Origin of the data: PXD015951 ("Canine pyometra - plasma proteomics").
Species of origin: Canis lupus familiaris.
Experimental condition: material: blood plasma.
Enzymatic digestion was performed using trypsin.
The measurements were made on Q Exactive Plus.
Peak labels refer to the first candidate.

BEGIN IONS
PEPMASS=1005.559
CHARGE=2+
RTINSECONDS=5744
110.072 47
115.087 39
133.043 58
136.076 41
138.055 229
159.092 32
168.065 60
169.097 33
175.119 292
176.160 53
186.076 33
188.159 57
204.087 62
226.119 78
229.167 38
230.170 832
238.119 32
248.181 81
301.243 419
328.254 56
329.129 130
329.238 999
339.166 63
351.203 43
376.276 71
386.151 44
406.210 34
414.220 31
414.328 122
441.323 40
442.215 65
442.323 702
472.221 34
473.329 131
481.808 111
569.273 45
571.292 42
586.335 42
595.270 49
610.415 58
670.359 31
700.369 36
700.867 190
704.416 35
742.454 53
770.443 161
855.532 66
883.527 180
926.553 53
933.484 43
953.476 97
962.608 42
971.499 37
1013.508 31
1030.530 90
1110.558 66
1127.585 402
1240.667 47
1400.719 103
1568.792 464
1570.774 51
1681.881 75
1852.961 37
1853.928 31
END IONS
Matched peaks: 133.043 = imm(C(cam)); 136.076 = imm(Y); 169.097 = int(PA); 175.119 = y1; 230.170 = cleaved tag; 301.243 = a1; 329.129 = int(PAC(cam)); 329.238 = b1; 406.210 = int(PPPN); 414.328 = a2; 442.215 = int(IPAC(cam)); 442.323 = b2; 472.221 = int(PPNY); 569.273 = int(PPPNY); 610.415 = b4; 670.359 = int(PPNYVV); 770.443 = b5; 855.532 = a6; 883.527 = b6; 933.484 = y8; 1013.508 = y9-17; 1030.530 = y9; 1110.558 = y10-17; 1127.585 = y10; 1240.667 = y11; 1568.792 = y14; 1681.881 = y15
Candidate sequences:
#1 (tmt)-VIPAC(cam)LPPPNYVVADR 0.99
Modifications: a TMT 6/10/11-plex tag on the N-terminus and carbamidomethylation on C5; Calculated mass: 2009.0971 Da; Explained intensity: 70%; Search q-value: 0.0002; Taxon: Canis lupus; Observed mass: 2009.103 Da